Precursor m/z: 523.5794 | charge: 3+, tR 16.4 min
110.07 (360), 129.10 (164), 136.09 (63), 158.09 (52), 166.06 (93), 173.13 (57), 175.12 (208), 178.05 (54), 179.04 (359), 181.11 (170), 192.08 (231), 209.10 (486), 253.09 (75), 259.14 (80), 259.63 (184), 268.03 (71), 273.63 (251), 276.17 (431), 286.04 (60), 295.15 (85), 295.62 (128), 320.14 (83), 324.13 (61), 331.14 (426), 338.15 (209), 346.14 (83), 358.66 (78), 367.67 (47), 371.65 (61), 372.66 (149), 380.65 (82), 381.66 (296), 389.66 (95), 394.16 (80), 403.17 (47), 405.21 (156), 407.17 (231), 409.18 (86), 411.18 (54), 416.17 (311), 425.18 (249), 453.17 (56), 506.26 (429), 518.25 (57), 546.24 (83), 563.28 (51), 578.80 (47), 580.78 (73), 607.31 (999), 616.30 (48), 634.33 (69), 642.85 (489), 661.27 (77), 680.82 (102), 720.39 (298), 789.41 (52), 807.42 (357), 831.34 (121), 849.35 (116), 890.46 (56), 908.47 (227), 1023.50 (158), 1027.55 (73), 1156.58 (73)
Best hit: AHEAHDTSLTTETR
ID confidence: 0.99
Monoisotopic mass: 1567.7227 Da; Share of listed intensity explained: 70%; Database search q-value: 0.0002; Precursor neutral mass: 1567.716 Da
Matched peaks: Imm-H 110.07; y1-NH3 158.09; y1 175.12; a2 181.11; b2 209.10; int(HD) 253.09; y2-NH3 259.14; b5^2+ 273.63; y2 276.17; b3-H2O 320.14; int(AHD) 324.13; b6^2+ 331.14; b3 338.15; b7-H2O^2+ 372.66; b7^2+ 381.66; y3 405.21; b4 409.18; b8-H2O^2+ 416.17; b8^2+ 425.18; int(EAHD) 453.17; y4 506.26; a5 518.25; b5 546.24; y10^2+ 580.78; y5 607.31; y11^2+ 616.30; b6 661.27; y12^2+ 680.82; y6 720.39; y7-H2O 789.41; y7 807.42; b8-H2O 831.34; b8 849.35; y8-H2O 890.46; y8 908.47; y9 1023.50

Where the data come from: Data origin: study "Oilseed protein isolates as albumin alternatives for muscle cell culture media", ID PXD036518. Sample conditions: organism: Brassica napus; material: rapeseed protein isolate; extract: alkaline extraction, acid precipitation, soluble at pH 7.2, ultrafiltration 3 kDa. The protein sample was treated with trypsin for digestion. Note that the data were acquired on Orbitrap Exploris 480 with HCD fragmentation.